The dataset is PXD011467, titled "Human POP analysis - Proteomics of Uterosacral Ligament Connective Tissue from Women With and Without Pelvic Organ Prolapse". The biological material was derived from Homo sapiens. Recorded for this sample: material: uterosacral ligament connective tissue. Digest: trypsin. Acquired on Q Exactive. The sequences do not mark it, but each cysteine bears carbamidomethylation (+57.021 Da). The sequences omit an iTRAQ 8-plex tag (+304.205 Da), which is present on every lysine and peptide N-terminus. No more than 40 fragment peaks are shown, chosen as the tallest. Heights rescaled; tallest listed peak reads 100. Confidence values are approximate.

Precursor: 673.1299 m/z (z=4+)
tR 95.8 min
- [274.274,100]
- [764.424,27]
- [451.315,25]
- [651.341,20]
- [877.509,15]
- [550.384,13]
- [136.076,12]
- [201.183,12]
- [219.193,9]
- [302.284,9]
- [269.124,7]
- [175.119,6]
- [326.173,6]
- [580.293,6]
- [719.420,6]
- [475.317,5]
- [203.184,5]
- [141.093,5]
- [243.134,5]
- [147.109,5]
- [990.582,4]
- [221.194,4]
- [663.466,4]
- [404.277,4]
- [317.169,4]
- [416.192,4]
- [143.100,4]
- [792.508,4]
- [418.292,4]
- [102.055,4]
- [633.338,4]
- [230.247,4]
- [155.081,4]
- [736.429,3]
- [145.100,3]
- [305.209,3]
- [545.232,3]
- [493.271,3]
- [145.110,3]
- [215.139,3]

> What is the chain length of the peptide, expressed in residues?
A total of 19 residues.

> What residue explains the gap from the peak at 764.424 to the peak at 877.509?
The gap comes to 113.085. The residue that fits is leucine or isoleucine (L/I), residue mass 113.084.

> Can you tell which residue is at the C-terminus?
Residue: lysine (K).

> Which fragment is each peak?
451.315 [y1+ +K]; 550.384 [y2+ +V]; 663.466 [y3+ +L]; 792.508 [y4+ +E]; 493.271 [b2+ +GM]; 651.341 [b4+ +SA]; 764.424 [b5+ +L]; 877.509 [b6+ +L]; 990.582 [b7+ +L]; 736.429 [a5+]; 269.124 [internal PGN]; 416.192 [internal PGNF]; 545.232 [internal PGNFE]; 102.055 [E immonium]; 136.076 [Y immonium]; 305.209 [whole tag]

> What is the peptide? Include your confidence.
1) GMSALLLPGNFESYLELVK (high)

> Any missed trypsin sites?
None present.

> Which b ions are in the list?
b2, b4, b5, b6 and b7.